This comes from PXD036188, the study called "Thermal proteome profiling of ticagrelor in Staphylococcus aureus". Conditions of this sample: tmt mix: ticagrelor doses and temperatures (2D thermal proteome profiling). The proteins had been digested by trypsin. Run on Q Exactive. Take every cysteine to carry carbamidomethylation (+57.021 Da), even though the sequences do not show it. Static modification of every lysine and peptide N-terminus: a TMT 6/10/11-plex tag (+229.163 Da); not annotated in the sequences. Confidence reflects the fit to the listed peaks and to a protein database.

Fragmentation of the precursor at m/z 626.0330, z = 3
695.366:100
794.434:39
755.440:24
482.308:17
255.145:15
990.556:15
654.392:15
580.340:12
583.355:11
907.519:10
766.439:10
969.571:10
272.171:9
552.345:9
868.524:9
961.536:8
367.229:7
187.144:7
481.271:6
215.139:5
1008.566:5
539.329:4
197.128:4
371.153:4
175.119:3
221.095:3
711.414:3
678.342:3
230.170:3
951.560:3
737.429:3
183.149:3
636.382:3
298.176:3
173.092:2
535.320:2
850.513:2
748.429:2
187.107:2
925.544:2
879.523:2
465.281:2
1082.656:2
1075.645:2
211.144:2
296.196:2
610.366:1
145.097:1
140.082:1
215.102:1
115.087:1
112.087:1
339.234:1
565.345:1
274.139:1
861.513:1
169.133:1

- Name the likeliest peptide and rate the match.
  HNVDVLTLTATPIPR
Reliability: near certain

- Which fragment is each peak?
  y1 at 175.119; y2 at 272.171; y4 at 482.308; y5 at 583.355; y6 at 654.392; y7 at 755.440; y8 at 868.524; y9 at 969.571; y10 at 1082.656; b1 at 367.229; b2 at 481.271; b3 at 580.340; b4 at 695.366; b5 at 794.434; b6 at 907.519; b7 at 1008.566; y2-NH3 at 255.145; y4-NH3 at 465.281; y5-H2O at 565.345; y6-H2O at 636.382; y7-H2O at 737.429; y8-H2O at 850.513; y9-H2O at 951.560; b4-NH3 at 678.342; b7-H2O at 990.556; a1 at 339.234; a3 at 552.345; a5 at 766.439; a6 at 879.523; internal TA-CO at 145.097; internal TA at 173.092; internal PI-CO at 183.149; internal VD-CO at 187.107; internal LT-CO at 187.144; internal LT-H2O at 197.128; internal PI at 211.144; internal VD at 215.102; internal LT at 215.139; internal TAT at 274.139; imm(R-NH3) at 112.087; cleaved tag at 230.170

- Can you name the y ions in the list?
  y1, y2, y4, y5, y6, y7, y8, y9 and y10.

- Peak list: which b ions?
  b1, b2, b3, b4, b5, b6 and b7.